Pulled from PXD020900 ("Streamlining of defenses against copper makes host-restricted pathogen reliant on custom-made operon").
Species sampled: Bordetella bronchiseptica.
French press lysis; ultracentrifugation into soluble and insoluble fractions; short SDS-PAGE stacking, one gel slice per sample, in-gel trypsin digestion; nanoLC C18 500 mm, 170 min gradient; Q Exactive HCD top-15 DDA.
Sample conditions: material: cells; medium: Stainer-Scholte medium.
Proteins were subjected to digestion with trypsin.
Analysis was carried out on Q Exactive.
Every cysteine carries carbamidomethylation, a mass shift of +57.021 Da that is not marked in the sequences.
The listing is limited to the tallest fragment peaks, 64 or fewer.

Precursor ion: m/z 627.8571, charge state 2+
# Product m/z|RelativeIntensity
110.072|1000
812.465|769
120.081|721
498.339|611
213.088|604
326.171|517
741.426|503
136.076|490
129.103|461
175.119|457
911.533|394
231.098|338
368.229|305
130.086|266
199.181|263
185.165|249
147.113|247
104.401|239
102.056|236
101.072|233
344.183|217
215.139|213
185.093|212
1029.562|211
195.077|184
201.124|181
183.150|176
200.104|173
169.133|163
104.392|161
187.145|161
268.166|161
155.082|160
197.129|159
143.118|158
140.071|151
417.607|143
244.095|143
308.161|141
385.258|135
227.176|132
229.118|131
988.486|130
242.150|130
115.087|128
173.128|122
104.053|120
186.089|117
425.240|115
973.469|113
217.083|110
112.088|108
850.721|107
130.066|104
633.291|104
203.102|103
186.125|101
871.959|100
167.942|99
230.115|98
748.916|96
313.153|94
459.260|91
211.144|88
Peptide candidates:
* ETIVAGADLPLR: 0.99
Elemental formula: C55H95N15O18
Monoisotopic mass: 1253.6980 Da
Mass error: +1.4 ppm
Intensity explained: 38%
Bond coverage: 7 of 11
Source protein: Serine--tRNA ligase (serS, Q7WCM7)
Location: 269-280
Organism: Bordetella bronchiseptica
Labelled peaks: y8 = 812.465 | y4 = 498.339 | b2-H2O = 213.088 | b3-H2O = 326.171 | y7 = 741.426 | y1 = 175.119 | y9 = 911.533 | b2 = 231.098 | y3-NH3 = 368.229 | a1 = 102.056 | b3 = 344.183 | int. AGA = 200.104 | int. GAD = 244.095 | y3 = 385.258 | b4-H2O = 425.240 | imm(R-NH3) = 112.088 | a2 = 203.102